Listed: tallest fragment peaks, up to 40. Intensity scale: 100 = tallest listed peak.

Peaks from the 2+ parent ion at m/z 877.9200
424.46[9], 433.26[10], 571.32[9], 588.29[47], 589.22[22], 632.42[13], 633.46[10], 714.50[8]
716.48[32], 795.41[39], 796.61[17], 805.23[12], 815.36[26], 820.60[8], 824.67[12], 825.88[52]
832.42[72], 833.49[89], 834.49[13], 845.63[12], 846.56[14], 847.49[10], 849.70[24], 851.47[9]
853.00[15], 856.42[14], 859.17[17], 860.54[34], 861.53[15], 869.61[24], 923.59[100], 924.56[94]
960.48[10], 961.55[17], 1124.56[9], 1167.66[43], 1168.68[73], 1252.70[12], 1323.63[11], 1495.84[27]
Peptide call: (+304.21)-QAQYQPM(+15.99)PTENQ
Estimated confidence: 0.85
PTMs: a TMTpro tag on the N-terminus and oxidation on M7
Calculated monoisotopic mass: 1753.8266 Da
Precursor mass error: -0.7 ppm
Intensity explained: 36%
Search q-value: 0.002
Protein match: ATP synthase subunit alpha (atpA, A0A5P2ANE4)
Taxon: Streptomyces venezuelae
Neutral mass: 1753.825 Da
Peptide ends: one end was not made by the enzyme
Residues the ladder does not order: A2-Q3, P6-M7, P8-Q12
Fragment ions:
b1 433.26
y5-NH3 571.32
y5 588.29
y5+i 589.22
b3 632.42
b4 795.41
y7-NH3 815.36
y7 832.42
b5 923.59
y8 960.48
b7 1167.66

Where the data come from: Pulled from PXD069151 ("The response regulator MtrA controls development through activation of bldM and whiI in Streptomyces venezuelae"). Sample organism: Streptomyces venezuelae. Conditions of this sample: strain: NRRL B-65442; material: mycelium from agar colonies; time: 5 days; mixed channels: wild type and mtrA deletion, each on MYM agar and R2YE agar; genome: NZ_CP018074.1. Digestion was done with trypsin. The fragmentation method was CID, and the measurements were made on Orbitrap Eclipse. Fragment masses are of low resolution, good to about 0.5 m/z.